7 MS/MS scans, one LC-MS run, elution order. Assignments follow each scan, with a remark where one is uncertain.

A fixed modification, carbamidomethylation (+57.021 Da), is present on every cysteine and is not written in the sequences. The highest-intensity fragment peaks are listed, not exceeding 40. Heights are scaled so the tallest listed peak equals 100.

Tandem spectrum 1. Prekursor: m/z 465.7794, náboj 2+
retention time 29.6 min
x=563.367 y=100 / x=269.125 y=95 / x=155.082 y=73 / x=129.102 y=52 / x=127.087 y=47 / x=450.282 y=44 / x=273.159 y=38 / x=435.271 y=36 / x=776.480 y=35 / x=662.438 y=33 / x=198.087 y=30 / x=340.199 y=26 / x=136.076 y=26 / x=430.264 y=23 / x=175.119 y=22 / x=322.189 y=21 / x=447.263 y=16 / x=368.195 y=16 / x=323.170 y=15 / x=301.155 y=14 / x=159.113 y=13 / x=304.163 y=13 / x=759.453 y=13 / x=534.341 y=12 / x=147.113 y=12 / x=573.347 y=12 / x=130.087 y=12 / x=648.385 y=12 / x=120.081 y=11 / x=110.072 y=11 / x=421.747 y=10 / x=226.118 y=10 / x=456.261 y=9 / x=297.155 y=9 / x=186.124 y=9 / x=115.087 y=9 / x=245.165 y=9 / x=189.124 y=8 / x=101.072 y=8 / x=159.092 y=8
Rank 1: [Delta:H(2)C(2)]-AGNVIFRK (likely, 75%)
Explained peaks: 120.08 is immonium F; 127.09 is a2; 129.10 is y1-H2O; 130.09 is y1-NH3; 147.11 is y1; 155.08 is b2; 269.13 is b3; 340.20 is a4; 368.20 is b4; 450.28 is y3; 563.37 is y4; 662.44 is y5; 759.45 is y6-NH3; 776.48 is y6

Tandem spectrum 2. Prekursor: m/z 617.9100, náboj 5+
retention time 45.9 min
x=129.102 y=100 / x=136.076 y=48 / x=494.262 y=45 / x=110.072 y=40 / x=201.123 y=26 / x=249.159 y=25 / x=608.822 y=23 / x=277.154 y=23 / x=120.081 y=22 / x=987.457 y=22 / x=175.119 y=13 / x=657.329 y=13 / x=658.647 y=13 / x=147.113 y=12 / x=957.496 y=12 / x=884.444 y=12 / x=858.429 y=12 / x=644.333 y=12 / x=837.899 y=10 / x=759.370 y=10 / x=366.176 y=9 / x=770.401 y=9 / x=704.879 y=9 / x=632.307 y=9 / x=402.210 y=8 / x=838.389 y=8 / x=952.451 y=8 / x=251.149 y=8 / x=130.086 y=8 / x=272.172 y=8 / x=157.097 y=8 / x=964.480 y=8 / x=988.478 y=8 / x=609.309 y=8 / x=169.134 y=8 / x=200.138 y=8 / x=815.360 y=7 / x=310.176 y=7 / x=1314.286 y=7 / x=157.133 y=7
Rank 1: DLHIQSHISEN[Deamidated]RDEVEAVKNLYPSYK (toss-up, 45%); alternatively DLHIQSHISENRDEVEAVKNLYPSYK isolated at M+1 (long shot, 25%); alternatively DLHIQ[Deamidated]SHISENRDEVEAVKNLYPSYK (long shot, 15%)
Explained peaks, taking the likeliest candidate: 110.07 is immonium H; 129.10 is y1-H2O; 130.09 is y1-NH3; 136.08 is immonium Y; 147.11 is y1; 201.12 is a2; 310.18 is y2; 366.18 is b3; 494.26 is y4; 657.33 is y5; 770.40 is y6; 838.39 is b14++; 884.44 is y7; 952.45 is b16++

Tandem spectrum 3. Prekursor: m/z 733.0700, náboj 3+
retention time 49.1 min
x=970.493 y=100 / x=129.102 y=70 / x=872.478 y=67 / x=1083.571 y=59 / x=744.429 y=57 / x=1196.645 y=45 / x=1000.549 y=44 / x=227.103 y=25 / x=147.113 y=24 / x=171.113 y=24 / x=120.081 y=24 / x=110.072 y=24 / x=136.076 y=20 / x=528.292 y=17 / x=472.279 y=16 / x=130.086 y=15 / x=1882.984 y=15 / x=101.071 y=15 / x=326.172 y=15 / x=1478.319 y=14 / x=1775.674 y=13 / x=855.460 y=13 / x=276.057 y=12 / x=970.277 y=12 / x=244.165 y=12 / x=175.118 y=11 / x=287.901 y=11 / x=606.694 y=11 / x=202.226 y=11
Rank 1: AVGVRLDSGDLLQQAQEIRK isolated at M+1 (very likely, 85%)
PTMs: none | Chemical formula: C93H162N30O31 | Calculated monoisotopic mass: 2195.2022 Da | Bonds covered: 8 of 19
Explained peaks: 101.07 is immonium Q; 129.10 is y1-H2O; 130.09 is y1-NH3; 147.11 is y1; 171.11 is b2; 744.43 is y6; 855.46 is b9; 872.48 is y7; 970.49 is b10; 1000.55 is y8; 1083.57 is b11; 1196.65 is b12

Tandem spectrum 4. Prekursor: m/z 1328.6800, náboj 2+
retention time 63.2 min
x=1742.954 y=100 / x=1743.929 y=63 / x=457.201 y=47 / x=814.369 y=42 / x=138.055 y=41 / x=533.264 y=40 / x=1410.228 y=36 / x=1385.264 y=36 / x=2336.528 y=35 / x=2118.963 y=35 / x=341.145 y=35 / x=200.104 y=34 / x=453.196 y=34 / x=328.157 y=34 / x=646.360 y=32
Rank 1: AQQETQQVPTEEVSLEVLLSNGQK isolated at M+1 (very likely, 90%)
PTMs: none | Chemical formula: C112H187N31O43 | Calculated monoisotopic mass: 2654.3399 Da | Bonds covered: 6 of 23
Explained peaks: 200.10 is b2; 328.16 is b3; 457.20 is b4; 533.26 is y5; 646.36 is y6; 814.37 is b7

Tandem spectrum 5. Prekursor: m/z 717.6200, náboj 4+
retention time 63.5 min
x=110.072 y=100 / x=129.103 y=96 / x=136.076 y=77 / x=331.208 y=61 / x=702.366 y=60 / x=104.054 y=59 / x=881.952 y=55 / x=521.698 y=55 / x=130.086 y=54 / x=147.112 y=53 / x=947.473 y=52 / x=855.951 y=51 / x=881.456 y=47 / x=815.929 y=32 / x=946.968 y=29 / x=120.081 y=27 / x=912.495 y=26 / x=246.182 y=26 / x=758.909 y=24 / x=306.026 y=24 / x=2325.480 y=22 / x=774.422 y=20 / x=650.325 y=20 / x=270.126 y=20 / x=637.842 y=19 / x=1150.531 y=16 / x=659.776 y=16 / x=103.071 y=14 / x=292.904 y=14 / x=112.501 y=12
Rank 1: AKTQLTSMLMMNLESRPVIFEDVGR isolated at M+1 (likely, 80%); alternatively AKTQ[Deamidated]LTSMLMMNLESRPVIFEDVGR (long shot, 10%)
Explained peaks, taking the likeliest candidate: 104.05 is immonium M; 120.08 is immonium F; 331.21 is y3; 637.84 is y11++; 702.37 is y12++; 758.91 is y13++; 815.93 is y14++; 881.46 is y15++; 881.95 is y15++ isotope; 946.97 is y16++; 947.47 is y16++ isotope

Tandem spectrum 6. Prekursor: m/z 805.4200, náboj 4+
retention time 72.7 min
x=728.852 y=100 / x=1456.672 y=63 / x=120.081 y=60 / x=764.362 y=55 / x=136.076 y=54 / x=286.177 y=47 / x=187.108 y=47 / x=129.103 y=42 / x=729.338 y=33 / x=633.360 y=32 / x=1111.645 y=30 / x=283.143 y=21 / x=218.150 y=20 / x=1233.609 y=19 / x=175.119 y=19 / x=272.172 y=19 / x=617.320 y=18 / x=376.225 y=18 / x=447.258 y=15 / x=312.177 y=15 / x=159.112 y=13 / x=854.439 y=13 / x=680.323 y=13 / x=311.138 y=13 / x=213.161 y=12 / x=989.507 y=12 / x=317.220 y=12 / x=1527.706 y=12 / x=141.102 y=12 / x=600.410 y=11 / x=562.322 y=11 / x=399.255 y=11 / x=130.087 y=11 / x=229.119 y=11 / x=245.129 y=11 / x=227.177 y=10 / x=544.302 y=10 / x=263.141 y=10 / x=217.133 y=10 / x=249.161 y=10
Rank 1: KLVEYLKESSFDAVFLDPFDNCGLIVAK isolated at M+1 (very likely, 90%)
PTMs: only the fixed ones | Chemical formula: C149H229N33O44S | Calculated monoisotopic mass: 3216.6417 Da | Bonds covered: 7 of 27
Explained peaks: 120.08 is immonium F; 129.10 is y1-H2O; 130.09 is y1-NH3; 136.08 is immonium Y; 159.11 is y3++; 218.15 is y2; 317.22 is y3; 600.41 is y6; 617.32 is y11++; 633.36 is b5; 854.44 is y15++; 989.51 is y9; 1233.61 is y11

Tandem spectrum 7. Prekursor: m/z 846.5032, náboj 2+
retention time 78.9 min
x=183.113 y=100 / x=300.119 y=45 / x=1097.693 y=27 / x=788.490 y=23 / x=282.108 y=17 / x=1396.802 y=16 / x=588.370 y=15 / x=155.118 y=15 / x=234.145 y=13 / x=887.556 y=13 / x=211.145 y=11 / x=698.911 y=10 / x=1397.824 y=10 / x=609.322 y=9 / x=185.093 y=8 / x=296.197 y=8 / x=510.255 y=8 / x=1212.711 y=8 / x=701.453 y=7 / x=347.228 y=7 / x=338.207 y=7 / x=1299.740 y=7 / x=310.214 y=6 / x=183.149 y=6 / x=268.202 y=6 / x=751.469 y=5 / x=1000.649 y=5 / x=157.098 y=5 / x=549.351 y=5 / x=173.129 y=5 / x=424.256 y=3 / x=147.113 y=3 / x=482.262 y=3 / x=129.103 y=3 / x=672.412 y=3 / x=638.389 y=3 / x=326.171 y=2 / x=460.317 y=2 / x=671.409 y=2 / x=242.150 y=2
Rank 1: [Delta:H(2)C(2)]-VGIPSDPLVSIGALISK (likely, 80%)
Explained peaks: 129.10 is y1-H2O; 147.11 is y1; 155.12 is a2; 157.10 is PS-CO internal; 183.11 is b2; 183.15 is IP-CO internal; 185.09 is PS internal; 211.15 is IP internal; 234.15 is y2; 242.15 is IGA internal; 268.20 is a3; 282.11 is PSD-H2O internal; 296.20 is b3; 300.12 is PSD internal; 310.21 is PLV internal; 326.17 is DPL internal; 347.23 is y3; 460.32 is y4; 510.26 is PSDPL internal; 549.35 is y11++; 588.37 is y6; 609.32 is PSDPLV internal; 698.91 is y14++; 701.45 is y7; 788.49 is y8; 887.56 is y9; 1000.65 is y10; 1097.69 is y11; 1212.71 is y12; 1299.74 is y13; 1396.80 is y14

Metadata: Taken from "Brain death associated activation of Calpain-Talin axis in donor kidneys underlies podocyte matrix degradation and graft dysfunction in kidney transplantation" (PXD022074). Species of origin: Homo sapiens. Sample conditions: run type: fraction series; material: kidney cortex biopsy, pooled; fraction: gel slice 13. The protease here was trypsin. Spectra from Q Exactive HF.